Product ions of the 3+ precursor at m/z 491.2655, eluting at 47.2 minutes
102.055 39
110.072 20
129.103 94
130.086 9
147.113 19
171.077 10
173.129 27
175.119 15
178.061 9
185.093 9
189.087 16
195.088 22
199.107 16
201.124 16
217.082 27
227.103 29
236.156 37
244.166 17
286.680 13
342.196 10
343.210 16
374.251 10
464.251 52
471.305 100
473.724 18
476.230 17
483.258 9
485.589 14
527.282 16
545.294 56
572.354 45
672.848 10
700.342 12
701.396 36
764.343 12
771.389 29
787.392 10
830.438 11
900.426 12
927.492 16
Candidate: KTVTDPEETPARK
Confidence: high, 99%
PTMs: none
Error: +4.6 ppm
Share of listed intensity explained: 78%
Backbone bonds with an ion: 7 of 12
Species: Mus musculus
Neutral mass: 1470.775 Da
Order not shown by the fragments: K1-D5, A11-R12
Fragment matches:
E immonium 102.055
y(1)-18 129.103
y(1)-17 130.086
y(1) 147.113
internal TV-28 173.129
internal TD-28 189.087
internal TP 199.107
internal TV 201.124
internal TD 217.082
internal PE 227.103
y(4)(2+) 236.156
y(5)(2+) 286.680
y(6)-18(2+) 342.196
y(3) 374.251
y(8)(2+) 464.251
y(4) 471.305
parent-17(3+) 485.589
b(5)-18 527.282
b(5) 545.294
y(5) 572.354
y(6) 701.396
b(7) 771.389
y(7) 830.438
b(8) 900.426
y(8) 927.492

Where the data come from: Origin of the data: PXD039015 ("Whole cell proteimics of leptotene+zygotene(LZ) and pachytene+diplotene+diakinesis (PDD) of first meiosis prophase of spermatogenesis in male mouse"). The sample derives from Mus musculus. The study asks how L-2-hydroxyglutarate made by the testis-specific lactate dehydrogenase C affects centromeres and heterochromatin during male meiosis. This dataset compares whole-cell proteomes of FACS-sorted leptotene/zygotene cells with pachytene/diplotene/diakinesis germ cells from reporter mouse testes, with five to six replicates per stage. The sample was digested using trypsin. The spectra come from Q Exactive Plus, and fragmentation was by HCD.